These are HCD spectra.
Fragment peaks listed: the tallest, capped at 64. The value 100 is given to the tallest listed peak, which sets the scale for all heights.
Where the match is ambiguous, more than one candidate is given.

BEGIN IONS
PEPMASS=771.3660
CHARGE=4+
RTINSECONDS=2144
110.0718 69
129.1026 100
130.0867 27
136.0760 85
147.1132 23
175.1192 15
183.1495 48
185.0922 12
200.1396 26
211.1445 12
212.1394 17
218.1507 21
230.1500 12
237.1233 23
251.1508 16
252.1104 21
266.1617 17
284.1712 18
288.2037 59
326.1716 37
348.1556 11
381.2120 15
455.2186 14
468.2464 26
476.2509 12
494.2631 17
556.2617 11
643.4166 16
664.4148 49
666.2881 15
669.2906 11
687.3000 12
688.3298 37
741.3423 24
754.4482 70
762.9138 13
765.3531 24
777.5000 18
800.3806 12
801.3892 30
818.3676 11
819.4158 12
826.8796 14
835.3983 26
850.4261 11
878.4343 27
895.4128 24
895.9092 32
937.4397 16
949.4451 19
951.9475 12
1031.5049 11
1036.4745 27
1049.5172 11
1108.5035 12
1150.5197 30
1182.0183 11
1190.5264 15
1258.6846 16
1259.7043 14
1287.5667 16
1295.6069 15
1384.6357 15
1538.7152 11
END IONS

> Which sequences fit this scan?
KTTYPIDETMIHNGPPHNSNFGYSYAK, 99%

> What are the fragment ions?
imm H = 110.0718 | y1-H2O = 129.1026 | y1-NH3 = 130.0867 | imm Y = 136.0760 | y1 = 147.1132 | int(PI-CO) = 183.1495 | y2-H2O = 200.1396 | int(PI) = 211.1445 | b2-H2O = 212.1394 | y2 = 218.1507 | b2 = 230.1500 | int(IH) = 251.1508 | int(HN) = 252.1104 | int(PID) = 326.1716 | y3 = 381.2120 | y4 = 468.2464 | b4-H2O = 476.2509 | b4 = 494.2631 | int(PIDET) = 556.2617 | int(PIDETM) = 687.3000 | y6 = 688.3298 | y13++ = 741.3423 | b14++ = 801.3892 | y7-NH3 = 818.3676 | b7 = 819.4158 | y15++ = 826.8796 | y7 = 835.3983 | y16++ = 895.4128 | y16++ M+1 = 895.9092 | y8 = 949.4451 | y17++ = 951.9475 | b9-H2O = 1031.5049 | y9 = 1036.4745 | b9 = 1049.5172 | y10 = 1150.5197 | y11 = 1287.5667 | y12 = 1384.6357 | y14 = 1538.7152

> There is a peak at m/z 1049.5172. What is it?
Ion b9 is the peak at m/z 1049.5172: the first 9 residues (KTTYPIDET), charge 1+.

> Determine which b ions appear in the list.
b2, b4, b7, b9 and b14.